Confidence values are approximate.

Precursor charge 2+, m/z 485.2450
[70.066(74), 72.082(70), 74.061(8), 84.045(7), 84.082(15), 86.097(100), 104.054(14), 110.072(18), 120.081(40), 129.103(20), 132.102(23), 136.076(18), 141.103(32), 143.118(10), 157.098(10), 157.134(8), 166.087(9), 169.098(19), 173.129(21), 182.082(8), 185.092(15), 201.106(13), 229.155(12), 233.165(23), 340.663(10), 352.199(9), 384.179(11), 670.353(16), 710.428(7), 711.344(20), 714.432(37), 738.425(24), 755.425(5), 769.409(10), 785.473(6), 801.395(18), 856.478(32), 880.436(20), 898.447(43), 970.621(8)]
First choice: APMSLHNSL
ID confidence: high
Modifications: none
Theoretical neutral mass: 968.4750 Da
Mass error: +0.5 ppm
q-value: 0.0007
From protein: AN1-type zinc finger protein 4 (ZFAND4, Q86XD8)
Position in protein: 479-487
Species: Homo sapiens
Observed mass: 968.475 Da
Order not fixed by the main ion series: S4-S8
Peak assignments: Imm-L/I 86.097 | Imm-P 70.066 | y8 898.447 | a2 141.103 | y1 132.102 | y8-H2O 880.436 | b2 169.098 | Imm-H 110.072 | y7 801.395 | y6 670.353 | Imm-M 104.054

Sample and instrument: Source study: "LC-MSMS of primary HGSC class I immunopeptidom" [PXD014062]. Organism(s): Homo sapiens. The sample: material: ovarian tumor tissue; clinical group: high-grade serous ovarian carcinoma; extract: MHC class I immunoprecipitated peptides (W6/32). Digestion protocol: none (no protease). Data were collected on Q Exactive HF.